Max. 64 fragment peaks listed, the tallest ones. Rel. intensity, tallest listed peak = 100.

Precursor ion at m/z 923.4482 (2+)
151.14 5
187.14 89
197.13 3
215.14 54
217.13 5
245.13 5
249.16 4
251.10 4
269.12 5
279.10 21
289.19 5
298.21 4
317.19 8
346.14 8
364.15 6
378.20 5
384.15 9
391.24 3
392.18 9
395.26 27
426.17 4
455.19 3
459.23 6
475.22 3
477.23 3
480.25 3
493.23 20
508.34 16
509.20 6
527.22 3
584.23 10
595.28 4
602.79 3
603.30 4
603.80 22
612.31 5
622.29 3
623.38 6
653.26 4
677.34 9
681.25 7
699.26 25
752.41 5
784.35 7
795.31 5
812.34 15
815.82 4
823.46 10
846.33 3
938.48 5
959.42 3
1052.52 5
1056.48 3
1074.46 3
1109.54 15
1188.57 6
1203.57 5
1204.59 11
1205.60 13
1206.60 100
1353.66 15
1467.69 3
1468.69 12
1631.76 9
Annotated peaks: 151.14 [y1], 298.21 [y2], 395.26 [y3], 508.34 [y4], 752.41 [y6], 823.46 [y7], 938.48 [y8], 1052.52 [y9], 1109.54 [y10], 1206.60 [y11], 603.80 [y11 2+], 1353.66 [y12], 677.34 [y12 2+], 1468.69 [y13], 1631.76 [y14], 215.14 [b2], 378.20 [b3], 493.23 [b4], 197.13 [b2-H2O], 475.22 [b4-H2O], 622.29 [b5-H2O], 187.14 [a2], 217.13 [int(FP-CO)], 245.13 [int(FP)], 251.10 [int(YD-CO)], 269.12 [int(PGN)], 279.10 [int(YD)], 384.15 [int(PGND)], 392.18 [int(LYD)], 426.17 [int(YDF)], 455.19 [int(PGNDA)], 584.23 [int(PGNDAE)]
Likeliest peptide: TLYDFPGNDAEDLPFK[Label:2H(4)]
ID confidence: 99%
Modified residues: a SILAC label on K16 | Formula: C85H116[2H]4N18O28 | Precursor mass error: +2.6 ppm | Matched intensity: 73% | Backbone bonds with an ion: 13 of 15 | Species: Homo sapiens | Order taken from the database: T1-L2, E11-D12

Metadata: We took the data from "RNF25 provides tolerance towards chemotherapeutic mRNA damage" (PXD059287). Source species: Homo sapiens. The sample: strain: HAP1; material: cells; dose: 5 µM; time: 4 hours; extract: diGly (ubiquitin remnant) peptide enrichment. Proteins were subjected to digestion with trypsin. Fragmentation was carried out by HCD, with Q Exactive Plus as the instrument.